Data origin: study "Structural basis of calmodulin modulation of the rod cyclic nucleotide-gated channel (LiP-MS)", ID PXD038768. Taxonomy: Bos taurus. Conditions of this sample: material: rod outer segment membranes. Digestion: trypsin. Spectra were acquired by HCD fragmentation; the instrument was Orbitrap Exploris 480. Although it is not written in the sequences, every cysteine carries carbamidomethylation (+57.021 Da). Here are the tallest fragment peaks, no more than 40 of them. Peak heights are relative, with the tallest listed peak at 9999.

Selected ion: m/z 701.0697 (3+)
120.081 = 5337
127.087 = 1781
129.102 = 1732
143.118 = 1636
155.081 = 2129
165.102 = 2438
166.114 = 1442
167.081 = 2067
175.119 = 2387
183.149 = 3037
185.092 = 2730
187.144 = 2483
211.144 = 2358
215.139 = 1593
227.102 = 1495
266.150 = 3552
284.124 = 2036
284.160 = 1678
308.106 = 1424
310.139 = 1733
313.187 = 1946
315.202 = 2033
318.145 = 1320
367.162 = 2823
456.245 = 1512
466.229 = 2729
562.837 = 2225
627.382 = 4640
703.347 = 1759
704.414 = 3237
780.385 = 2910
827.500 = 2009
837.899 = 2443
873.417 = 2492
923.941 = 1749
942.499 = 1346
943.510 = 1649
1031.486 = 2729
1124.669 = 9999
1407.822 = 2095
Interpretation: GPETVPLPSVPSISLPSKPAK
Assignment confidence: 0.90
Modified residues: none | Chemical formula: C96H161N23O29 | Error: +2.0 ppm | Matched intensity: 47% | Backbone bonds with an ion: 7 of 20 | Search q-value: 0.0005 | Protein: CHMP4B protein (CHMP4B, Q08E32) | Organism: Bos taurus | Neutral mass: 2100.187 Da
Fragment matches:
a2: 127.087
y1-H2O: 129.102
b2: 155.081
int PSV-H2O: 266.150
b3: 284.124
int PSV: 284.160
int PSK: 313.187
y3: 315.202
b4-H2O: 367.162
b5-H2O: 466.229
y11^2: 562.837
y6: 627.382
y14^2: 704.414
y8: 827.500
y11: 1124.669
y14: 1407.822